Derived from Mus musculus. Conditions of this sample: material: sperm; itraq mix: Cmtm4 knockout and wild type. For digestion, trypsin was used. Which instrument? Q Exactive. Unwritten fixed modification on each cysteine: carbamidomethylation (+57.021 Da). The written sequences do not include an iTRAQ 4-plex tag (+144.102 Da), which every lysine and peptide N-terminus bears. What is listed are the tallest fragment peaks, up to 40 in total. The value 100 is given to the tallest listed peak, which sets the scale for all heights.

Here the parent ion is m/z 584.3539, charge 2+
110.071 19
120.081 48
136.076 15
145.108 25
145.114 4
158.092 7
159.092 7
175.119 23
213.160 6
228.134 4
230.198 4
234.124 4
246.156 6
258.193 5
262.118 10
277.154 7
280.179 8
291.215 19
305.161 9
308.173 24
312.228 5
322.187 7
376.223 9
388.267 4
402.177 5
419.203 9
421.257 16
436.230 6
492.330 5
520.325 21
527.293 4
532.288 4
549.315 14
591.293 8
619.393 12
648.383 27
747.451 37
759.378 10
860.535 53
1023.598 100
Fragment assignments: y1 at 175.119, y2 at 322.187, y3 at 436.230, y4 at 549.315, y5 at 648.383, y6 at 747.451, y7 at 860.535, b1 at 308.173, b2 at 421.257, b3 at 520.325, b4 at 619.393, y1-NH3 at 158.092, y2-NH3 at 305.161, y3-NH3 at 419.203, y4-NH3 at 532.288, a1 at 280.179, a3 at 492.330, int. LV at 213.160, int. LN at 228.134, int. NF-CO at 234.124, int. NF at 262.118, int. LVV at 312.228, imm(F) at 120.081, imm(Y) at 136.076, whole tag at 145.108
Best candidate: YLVVLNFR (confidence 99%)
Modified residues: only the fixed ones | Formula: C54[13C]3H90N13[15N]O12 | Intensity explained: 65% | Protein: Amino acid transporter heavy chain SLC3A2 (Slc3a2, P10852) | Location: 456-463 | Organism: Mus musculus | Observed mass: 1166.693 Da